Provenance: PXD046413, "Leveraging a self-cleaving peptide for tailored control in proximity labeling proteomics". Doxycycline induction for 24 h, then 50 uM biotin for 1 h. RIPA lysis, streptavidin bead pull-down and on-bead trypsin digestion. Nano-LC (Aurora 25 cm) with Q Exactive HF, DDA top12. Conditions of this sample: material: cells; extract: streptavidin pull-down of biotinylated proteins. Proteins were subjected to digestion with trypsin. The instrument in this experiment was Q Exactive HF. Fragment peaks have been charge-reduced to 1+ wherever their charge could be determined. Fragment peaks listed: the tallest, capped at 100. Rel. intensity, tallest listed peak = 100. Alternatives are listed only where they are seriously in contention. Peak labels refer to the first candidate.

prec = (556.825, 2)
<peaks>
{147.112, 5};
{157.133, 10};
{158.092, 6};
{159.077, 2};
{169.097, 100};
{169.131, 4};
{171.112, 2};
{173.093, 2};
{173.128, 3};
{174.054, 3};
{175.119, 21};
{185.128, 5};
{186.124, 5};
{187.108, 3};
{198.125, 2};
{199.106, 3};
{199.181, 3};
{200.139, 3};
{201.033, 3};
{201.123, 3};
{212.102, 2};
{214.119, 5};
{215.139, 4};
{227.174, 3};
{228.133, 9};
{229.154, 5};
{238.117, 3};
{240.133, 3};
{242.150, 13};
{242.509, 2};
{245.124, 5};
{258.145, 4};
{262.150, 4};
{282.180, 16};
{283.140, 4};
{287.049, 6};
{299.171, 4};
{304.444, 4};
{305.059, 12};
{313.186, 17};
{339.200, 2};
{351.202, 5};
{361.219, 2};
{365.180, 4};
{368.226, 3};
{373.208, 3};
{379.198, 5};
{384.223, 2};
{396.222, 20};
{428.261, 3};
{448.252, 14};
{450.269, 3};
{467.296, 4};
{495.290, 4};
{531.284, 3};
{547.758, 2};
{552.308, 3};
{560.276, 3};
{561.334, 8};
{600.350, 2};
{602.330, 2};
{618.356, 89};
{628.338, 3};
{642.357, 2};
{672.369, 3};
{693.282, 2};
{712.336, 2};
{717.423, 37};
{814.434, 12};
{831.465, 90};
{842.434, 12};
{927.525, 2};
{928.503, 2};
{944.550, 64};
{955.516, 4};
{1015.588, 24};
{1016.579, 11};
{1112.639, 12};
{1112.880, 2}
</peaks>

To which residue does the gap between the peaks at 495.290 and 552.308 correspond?
The distance between the peaks is 57.018, which fits the residue mass of glycine (G), 57.021.

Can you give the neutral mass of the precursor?
The value is 1111.635 Da, the product of (m/z − 1.00728) and 2.

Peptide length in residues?
Residue count: 11.

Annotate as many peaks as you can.
- y1, 175.119
- y2, 262.150
- y3, 361.219
- y4, 448.252
- y5, 561.334
- y6, 618.356
- y7, 717.423
- y8, 831.465
- y9, 944.550
- y10, 1015.588
- b2, 169.097
- b3, 282.180
- b4, 396.222
- b5, 495.290
- b6, 552.308
- y1-NH3, 158.092
- y2-NH3, 245.124
- y6-H2O, 600.350
- y8-NH3, 814.434
- y9-NH3, 927.525
- b4-NH3, 379.198
- a4, 368.226
- a5, 467.296
- precursor, 1112.639
- int(AI-CO), 157.133
- int(GL), 171.112
- int(LS-CO), 173.128
- int(AI), 185.128
- int(NV-CO), 186.124
- int(SV), 187.108
- int(IN-CO), 200.139
- int(LS), 201.123
- int(NV), 214.119
- int(IN), 228.133
- int(GLS-H2O), 240.133
- int(GLS), 258.145
- int(AIN), 299.171
- int(INVG), 384.223

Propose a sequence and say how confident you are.
PAINVGLSVSR
Probability correct: 90%
Next best: LANPVTTIQR (5%)
Another sequence also explains some of the peaks.